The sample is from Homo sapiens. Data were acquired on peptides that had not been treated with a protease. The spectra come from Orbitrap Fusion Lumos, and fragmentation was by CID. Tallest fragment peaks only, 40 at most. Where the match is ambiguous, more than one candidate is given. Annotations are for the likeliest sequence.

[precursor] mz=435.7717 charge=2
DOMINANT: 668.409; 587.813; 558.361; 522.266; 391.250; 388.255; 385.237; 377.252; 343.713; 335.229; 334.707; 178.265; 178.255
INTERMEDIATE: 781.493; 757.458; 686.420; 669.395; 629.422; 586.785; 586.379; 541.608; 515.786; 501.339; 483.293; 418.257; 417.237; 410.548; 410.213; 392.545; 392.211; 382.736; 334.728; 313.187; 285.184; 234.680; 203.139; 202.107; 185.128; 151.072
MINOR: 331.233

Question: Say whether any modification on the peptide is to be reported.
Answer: None.

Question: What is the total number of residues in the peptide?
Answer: Number of residues: 9.

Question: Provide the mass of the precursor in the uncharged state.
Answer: Neutral mass: 869.529 Da; formula: (m/z − 1.00728) × 2.

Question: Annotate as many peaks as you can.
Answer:
558.361	y6
388.255	y4
343.713	y7^2+
668.409	b7
334.707	b7^2+
391.250	b8^2+
483.293	b5
669.395	y7-17
781.493	b8
313.187	b3
686.420	y7
185.128	b2
203.139	y2
501.339	y5
382.736	b8-17^2+
757.458	y8
331.233	y3

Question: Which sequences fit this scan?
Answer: IAQGIGKLA
Confidence: very likely, 90%

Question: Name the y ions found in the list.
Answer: y2, y3, y4, y5, y6, y7 and y8.

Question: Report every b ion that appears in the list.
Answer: b2, b3, b5, b7 and b8.

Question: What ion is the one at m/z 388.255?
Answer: m/z 388.255 corresponds to y4, i.e. the last 4 residues (GKLA), charge 1+.

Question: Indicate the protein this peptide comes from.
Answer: Large ribosomal subunit protein P2 (RPLP2, P05387), residues 55 to 63.